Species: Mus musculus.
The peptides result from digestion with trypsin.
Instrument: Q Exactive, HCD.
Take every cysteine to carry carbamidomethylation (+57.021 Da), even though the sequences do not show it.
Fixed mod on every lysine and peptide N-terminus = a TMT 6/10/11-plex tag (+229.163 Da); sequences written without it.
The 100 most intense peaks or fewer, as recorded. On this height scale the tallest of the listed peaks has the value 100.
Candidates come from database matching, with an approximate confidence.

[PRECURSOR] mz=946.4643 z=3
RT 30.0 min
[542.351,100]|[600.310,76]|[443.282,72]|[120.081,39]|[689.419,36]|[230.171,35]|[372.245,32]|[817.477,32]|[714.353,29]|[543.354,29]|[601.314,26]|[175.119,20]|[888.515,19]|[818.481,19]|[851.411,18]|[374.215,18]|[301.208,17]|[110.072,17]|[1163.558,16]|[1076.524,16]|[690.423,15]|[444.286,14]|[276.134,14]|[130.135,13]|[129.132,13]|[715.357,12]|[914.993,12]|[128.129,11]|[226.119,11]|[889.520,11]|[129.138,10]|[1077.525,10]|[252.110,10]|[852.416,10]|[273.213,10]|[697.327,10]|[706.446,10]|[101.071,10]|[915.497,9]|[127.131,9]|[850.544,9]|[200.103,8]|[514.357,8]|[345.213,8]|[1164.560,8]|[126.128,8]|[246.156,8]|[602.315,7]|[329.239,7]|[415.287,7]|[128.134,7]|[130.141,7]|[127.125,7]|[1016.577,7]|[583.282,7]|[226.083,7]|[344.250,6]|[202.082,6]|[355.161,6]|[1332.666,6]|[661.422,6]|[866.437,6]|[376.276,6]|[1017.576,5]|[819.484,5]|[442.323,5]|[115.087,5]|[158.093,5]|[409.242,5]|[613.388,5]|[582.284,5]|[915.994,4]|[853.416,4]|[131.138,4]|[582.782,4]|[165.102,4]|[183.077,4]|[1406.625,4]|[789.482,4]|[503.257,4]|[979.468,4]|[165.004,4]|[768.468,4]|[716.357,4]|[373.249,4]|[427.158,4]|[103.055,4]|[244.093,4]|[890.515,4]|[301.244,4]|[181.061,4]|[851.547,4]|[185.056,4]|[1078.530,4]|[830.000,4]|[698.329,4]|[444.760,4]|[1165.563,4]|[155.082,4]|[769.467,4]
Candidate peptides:
- AAAVFQAQNSDVQDSPQHNPEQAR (99%)
Mods: only the fixed ones
Chemical formula: C116[13C]4H186N37[15N]O42
Residues the ladder does not order: N9-D11, V12-D14
Assigned peaks: 101.071: Imm-Q | 110.072: Imm-H | 120.081: Imm-F | 126.128: reporter ion | 127.125: reporter ion | 127.131: reporter ion | 128.129: reporter ion | 128.134: reporter ion | 129.132: reporter ion | 129.138: reporter ion | 130.135: reporter ion | 130.141: reporter ion | 131.138: reporter ion | 158.093: y(1)-NH3 | 175.119: y(1) | 200.103: int(QA) | 202.082: int(NS) | 226.119: int(PQ) | 230.171: whole tag | 244.093: int(QD) | 246.156: y(2) | 252.110: int(HN) | 273.213: a(1) | 276.134: int(FQ) | 301.208: b(1) | 344.250: a(2) | 355.161: int(PEQ) | 372.245: b(2) | 373.249: b(2)+i | 374.215: y(3) | 415.287: a(3) | 443.282: b(3) | 444.286: b(3)+i | 503.257: y(4) | 514.357: a(4) | 542.351: b(4) | 543.354: b(4)+i | 582.284: y(10)^2 | 582.782: y(10)^2+i | 583.282: y(5)-NH3 | 600.310: y(5) | 601.314: y(5)+i | 602.315: y(5)+2i | 661.422: a(5) | 689.419: b(5) | 690.423: b(5)+i | 697.327: y(6)-NH3 | 698.329: y(6)-NH3+i | 714.353: y(6) | 715.357: y(6)+i | 716.357: y(6)+2i | 789.482: a(6) | 817.477: b(6) | 818.481: b(6)+i | 819.484: b(6)+2i | 851.411: y(7) | 852.416: y(7)+i | 853.416: y(7)+2i | 888.515: b(7) | 889.520: b(7)+i | 890.515: b(7)+2i | 979.468: y(8) | 1016.577: b(8) | 1017.576: b(8)+i | 1076.524: y(9) | 1077.525: y(9)+i | 1078.530: y(9)+2i | 1163.558: y(10) | 1164.560: y(10)+i | 1165.563: y(10)+2i | 1332.666: b(11)